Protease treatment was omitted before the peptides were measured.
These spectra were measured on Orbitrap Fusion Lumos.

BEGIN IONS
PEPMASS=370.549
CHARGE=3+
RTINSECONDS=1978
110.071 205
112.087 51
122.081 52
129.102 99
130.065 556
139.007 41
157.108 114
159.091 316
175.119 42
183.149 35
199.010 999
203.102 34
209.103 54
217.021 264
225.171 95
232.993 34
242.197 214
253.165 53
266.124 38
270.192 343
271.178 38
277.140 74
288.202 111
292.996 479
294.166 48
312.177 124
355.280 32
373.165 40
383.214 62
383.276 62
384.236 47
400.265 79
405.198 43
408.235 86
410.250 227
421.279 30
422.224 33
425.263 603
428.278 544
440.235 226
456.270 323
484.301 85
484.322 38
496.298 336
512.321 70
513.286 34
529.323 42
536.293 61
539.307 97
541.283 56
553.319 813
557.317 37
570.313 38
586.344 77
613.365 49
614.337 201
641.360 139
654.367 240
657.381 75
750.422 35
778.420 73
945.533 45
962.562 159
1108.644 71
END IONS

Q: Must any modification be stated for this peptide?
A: Negative.

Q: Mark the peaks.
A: y2 +RL = 288.202, y3 +H = 425.263, y4 +A = 496.298, y5 +G = 553.319, y6 +T = 654.367, b2 +RL = 270.192, b3 +W = 456.270, b4 +T = 557.317, b5 +G = 614.337, y2-NH3 = 271.178, y3-NH3 = 408.235, y5-NH3 = 536.293, b2-NH3 = 253.165, b4-H2O = 539.307, a2 = 242.197, a3 = 428.278, a4 = 529.323, a5 = 586.344, int. AH = 209.103, int. GAH = 266.124, int. HR = 294.166, int. GAHR = 422.224, imm(H) = 110.071, imm(R-NH3) = 112.087, imm(W) = 159.091

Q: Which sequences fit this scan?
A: RLWTGAHRL - 99%

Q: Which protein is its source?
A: Lipase maturation factor 2 (LMF2, Q9BU23, Homo sapiens), residues 431 to 439.